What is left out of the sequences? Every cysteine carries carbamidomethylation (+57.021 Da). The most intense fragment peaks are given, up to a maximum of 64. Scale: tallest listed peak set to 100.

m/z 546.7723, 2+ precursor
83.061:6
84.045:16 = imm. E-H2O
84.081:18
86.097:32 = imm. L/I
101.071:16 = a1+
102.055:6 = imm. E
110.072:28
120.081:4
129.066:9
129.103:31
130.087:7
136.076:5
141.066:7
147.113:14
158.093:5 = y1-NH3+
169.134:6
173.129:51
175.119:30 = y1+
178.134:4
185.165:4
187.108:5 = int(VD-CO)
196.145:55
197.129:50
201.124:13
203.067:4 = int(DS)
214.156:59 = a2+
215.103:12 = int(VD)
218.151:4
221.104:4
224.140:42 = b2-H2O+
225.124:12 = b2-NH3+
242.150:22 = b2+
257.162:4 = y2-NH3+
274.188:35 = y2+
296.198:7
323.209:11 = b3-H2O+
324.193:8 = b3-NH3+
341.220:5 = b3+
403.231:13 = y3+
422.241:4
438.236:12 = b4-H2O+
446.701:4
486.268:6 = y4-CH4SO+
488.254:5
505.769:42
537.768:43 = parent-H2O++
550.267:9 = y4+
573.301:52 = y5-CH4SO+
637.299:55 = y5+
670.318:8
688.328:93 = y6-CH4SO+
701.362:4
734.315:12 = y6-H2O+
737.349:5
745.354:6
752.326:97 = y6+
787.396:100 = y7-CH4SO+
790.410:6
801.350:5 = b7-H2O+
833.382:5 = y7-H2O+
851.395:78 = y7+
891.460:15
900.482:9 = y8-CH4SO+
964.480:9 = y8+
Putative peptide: QLVDSM[+15.9949]EVR (0.99)
Modified residues: oxidation on M6
Elemental formula: C44H77N13O17S
Monoisotopic mass: 1091.5281 Da
Mass error: +1.8 ppm
Matched intensity: 68%
Observed mass: 1091.530 Da
Order not shown by the fragments: none

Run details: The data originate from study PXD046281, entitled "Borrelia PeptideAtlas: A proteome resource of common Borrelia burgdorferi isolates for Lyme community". This one is from Borreliella burgdorferi.